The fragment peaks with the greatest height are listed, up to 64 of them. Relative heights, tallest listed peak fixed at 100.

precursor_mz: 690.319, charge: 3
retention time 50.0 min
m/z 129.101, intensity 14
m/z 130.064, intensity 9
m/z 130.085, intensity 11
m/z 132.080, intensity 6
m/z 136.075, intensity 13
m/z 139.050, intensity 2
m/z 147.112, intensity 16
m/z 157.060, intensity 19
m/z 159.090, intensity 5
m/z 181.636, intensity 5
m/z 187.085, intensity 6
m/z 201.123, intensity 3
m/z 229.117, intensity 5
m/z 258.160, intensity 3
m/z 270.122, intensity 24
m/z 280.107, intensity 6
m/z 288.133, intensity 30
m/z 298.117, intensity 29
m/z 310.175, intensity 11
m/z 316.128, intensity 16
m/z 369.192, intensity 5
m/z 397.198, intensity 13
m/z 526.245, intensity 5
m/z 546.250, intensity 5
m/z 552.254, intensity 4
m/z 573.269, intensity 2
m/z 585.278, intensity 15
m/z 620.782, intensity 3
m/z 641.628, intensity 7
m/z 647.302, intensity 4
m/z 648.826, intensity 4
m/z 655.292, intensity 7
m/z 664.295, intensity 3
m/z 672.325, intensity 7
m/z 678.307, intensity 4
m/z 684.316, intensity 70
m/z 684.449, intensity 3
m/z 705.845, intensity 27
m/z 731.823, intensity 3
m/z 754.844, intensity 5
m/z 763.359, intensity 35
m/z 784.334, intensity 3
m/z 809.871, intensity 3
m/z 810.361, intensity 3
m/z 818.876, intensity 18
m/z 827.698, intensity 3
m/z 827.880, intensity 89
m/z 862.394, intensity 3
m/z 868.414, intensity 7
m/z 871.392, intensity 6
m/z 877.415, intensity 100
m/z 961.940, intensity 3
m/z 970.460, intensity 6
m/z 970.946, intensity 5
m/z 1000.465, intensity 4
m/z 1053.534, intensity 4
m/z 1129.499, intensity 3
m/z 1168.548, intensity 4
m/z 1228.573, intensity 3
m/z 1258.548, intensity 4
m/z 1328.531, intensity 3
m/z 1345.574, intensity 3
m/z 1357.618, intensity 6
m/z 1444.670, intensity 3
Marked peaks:
147.112  y1
310.175  y2
526.245  y4
655.292  y5
784.334  y6
1053.534  y8
1168.548  y9
648.826  y10^2+
705.845  y11^2+
763.359  y12^2+
827.880  y13^2+
552.254  y13^3+
877.415  y14^2+
585.278  y14^3+
970.460  y15^2+
647.302  y15^3+
316.128  b2
129.101  y1-H2O
130.085  y1-NH3
754.844  y12-NH3^2+
818.876  y13-H2O^2+
868.414  y14-H2O^2+
298.117  b2-H2O
871.392  b14-H2O^2+
288.133  a2
684.316  parent-H2O^3+
201.123  internal VE-CO
229.117  internal VE
136.075  Imm-Y
159.090  Imm-W
Possible identities: {"EWVEDNKDRLEEESYK": "secure"}
Modifications: none
Chemical formula: C89H133N23O34
Intensity explained: 76%
Bonds covered: 13 of 15
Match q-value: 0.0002
Precursor neutral mass: 2067.935 Da
Stretches of unproven order: R9-L10, E13-S14

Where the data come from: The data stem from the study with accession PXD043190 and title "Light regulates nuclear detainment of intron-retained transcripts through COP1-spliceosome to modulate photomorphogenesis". This one is from Arabidopsis thaliana. The sample: genotype: DCS3 overexpression (HA tag); treatment: immunoprecipitation bait DCS3 (HA tag). enzyme=trypsin. Peptides were fragmented with HCD and the spectra were recorded on Orbitrap Fusion.